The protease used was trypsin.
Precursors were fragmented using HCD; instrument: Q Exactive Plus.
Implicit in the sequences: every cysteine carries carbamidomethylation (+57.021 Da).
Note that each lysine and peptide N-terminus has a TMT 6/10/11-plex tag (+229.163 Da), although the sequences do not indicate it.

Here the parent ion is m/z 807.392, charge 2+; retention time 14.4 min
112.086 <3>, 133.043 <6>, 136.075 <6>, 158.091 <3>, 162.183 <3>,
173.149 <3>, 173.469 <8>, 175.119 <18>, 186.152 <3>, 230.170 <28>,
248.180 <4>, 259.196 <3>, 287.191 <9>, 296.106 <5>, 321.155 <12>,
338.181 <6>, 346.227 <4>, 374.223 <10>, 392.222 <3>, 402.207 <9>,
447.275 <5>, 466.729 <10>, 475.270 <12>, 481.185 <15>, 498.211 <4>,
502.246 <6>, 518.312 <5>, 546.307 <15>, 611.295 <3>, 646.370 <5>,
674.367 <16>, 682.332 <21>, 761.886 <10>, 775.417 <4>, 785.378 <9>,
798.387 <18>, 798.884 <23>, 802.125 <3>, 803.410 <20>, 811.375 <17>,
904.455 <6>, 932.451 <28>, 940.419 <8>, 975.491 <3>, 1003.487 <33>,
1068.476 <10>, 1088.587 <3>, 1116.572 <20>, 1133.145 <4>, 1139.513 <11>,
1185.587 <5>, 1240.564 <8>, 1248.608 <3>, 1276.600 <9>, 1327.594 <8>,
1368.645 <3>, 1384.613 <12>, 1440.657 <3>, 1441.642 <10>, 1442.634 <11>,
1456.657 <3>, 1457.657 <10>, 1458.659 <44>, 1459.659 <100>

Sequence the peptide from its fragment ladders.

The precursor is at m/z 807.392, its charge is 2+, and its neutral mass is 1612.769 Da.

y series, read from the C-terminus, starting from water plus a proton (19.018):
y1 175.119: +156.101 = R
y2 338.181: +163.062 = Y
y3 498.211: +160.030 = C(+57.02)
y4 611.295: +113.084 = L/I
y5 682.332: +71.037 = A
y6 811.375: +129.043 = E
y7 940.419: +129.044 = E
y8 1068.476: +128.057 = Q
y9 1139.513: +71.037 = A
y10 1240.564: +101.051 = T
y11 1327.594: +87.030 = S
Between the last y ion and the whole peptide (MH+): 286.18 = G with the terminal +229.16

The b series is read from the N-terminus and starts from a proton (1.007):
b1 287.191: +286.184 = G with the terminal +229.16
b2 374.223: +87.032 = S
b3 475.270: +101.047 = T
b4 546.307: +71.037 = A
b5 674.367: +128.060 = Q
b6 803.410: +129.043 = E
b7 932.451: +129.041 = E
b8 1003.487: +71.036 = A
b9 1116.572: +113.085 = L/I
b10 1276.600: +160.028 = C(+57.02)
MH+ - H2O - last b ion: 319.17 = a gap (could be R + Y, in either order)

The peptide assignment is GSTAQEEALCYR, for which the calculated mass is 1612.772 Da. The ladders do not distinguish L from I.

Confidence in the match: high, 99%
Labelled peaks: 1003.487 [b8] | 230.170 [intact tag] | 932.451 [b7] | 798.884 [precursor-NH3^2] | 682.332 [y5] | 1116.572 [b9] | 803.410 [b6] | 175.119 [y1] | 798.387 [precursor-H2O^2] | 811.375 [y6] | 674.367 [b5] | 481.185 [y3-NH3] | 546.307 [b4] | 475.270 [b3] | 321.155 [y2-NH3] | 1139.513 [y9] | 374.223 [b2] | 1068.476 [y8] | 287.191 [b1] | 1276.600 [b10] | 1327.594 [y11] | 1240.564 [y10] | 940.419 [y7] | 904.455 [a7] | 136.075 [Y immonium] | 338.181 [y2] | 133.043 [C(cam) immonium] | 447.275 [a3] | 646.370 [a5] | 518.312 [a4] | 775.417 [a6] | 498.211 [y3] | 346.227 [a2] | 158.091 [y1-NH3] | 611.295 [y4] | 975.491 [a8] | 1248.608 [a10] | 259.196 [a1] | 112.086 [R-NH3 immonium]